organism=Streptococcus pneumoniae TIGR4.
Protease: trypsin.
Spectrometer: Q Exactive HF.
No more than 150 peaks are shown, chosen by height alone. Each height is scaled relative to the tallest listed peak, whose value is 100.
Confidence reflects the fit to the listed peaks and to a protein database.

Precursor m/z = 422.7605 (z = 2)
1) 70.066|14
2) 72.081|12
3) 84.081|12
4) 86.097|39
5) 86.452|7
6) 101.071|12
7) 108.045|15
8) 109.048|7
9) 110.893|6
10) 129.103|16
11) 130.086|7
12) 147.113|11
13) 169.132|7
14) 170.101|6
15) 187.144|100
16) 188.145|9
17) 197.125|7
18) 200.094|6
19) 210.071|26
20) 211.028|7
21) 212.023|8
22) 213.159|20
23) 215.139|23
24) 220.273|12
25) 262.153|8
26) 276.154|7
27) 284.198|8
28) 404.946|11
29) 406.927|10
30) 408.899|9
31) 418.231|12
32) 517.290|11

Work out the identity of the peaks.
Imm-V at 72.081, Imm-K-NH3 at 84.081, Imm-L/I at 86.097, y1-H2O at 129.103, y1-NH3 at 130.086, y1 at 147.113, a2 at 187.144, a2 iso1 at 188.145, b2-H2O at 197.125, int. LV at 213.159, b2 at 215.139, y2 at 276.154, int. LVA at 284.198, y4 at 418.231, y5 at 517.290

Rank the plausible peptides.
TLLVAAEK (0.99)